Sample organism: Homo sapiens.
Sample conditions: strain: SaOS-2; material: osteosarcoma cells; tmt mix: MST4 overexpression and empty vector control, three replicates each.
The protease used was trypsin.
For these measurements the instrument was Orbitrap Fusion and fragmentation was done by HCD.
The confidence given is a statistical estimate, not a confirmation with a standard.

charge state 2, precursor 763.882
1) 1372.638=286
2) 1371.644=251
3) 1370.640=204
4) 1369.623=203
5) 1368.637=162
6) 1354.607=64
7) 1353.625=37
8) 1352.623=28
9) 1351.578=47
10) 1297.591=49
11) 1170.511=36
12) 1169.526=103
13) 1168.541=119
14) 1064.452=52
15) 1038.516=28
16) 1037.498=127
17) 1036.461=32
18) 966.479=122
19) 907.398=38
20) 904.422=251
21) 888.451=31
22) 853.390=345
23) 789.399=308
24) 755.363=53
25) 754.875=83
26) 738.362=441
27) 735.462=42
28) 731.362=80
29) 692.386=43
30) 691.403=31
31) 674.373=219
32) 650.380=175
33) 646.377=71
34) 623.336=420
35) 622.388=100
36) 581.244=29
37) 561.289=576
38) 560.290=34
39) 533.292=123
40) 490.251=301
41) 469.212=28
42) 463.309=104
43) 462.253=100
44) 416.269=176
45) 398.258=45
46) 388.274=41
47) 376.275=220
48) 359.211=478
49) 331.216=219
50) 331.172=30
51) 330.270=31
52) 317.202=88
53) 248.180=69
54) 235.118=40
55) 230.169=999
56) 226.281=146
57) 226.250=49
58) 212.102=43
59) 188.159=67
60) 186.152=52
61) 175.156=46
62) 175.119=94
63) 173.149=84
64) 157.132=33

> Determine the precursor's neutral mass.
(m/z − 1.00728) × 2 = 1525.749 Da.

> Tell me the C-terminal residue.
Lysine, symbol K.

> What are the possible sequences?
(+229.16)-EMAIN(+0.98)DC(+57.02)SK(+229.16) (firm)

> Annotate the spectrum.
| m/z | ion |
|---|---|
| 230.169 | intact tag |
| 331.216 | a1 |
| 359.211 | b1 |
| 376.275 | y1 |
| 462.253 | a2 |
| 463.309 | y2 |
| 490.251 | b2 |
| 533.292 | a3 |
| 561.289 | b3 |
| 623.336 | y3 |
| 646.377 | a4 |
| 674.373 | b4 |
| 738.362 | y4 |
| 754.875 | precursor-H2O²⁺ |
| 755.363 | precursor-NH3²⁺ |
| 789.399 | b5 |
| 853.390 | y5 |
| 904.422 | b6 |
| 966.479 | y6 |
| 1036.461 | a7 |
| 1037.498 | y7 |
| 1064.452 | b7 |
| 1168.541 | y8 |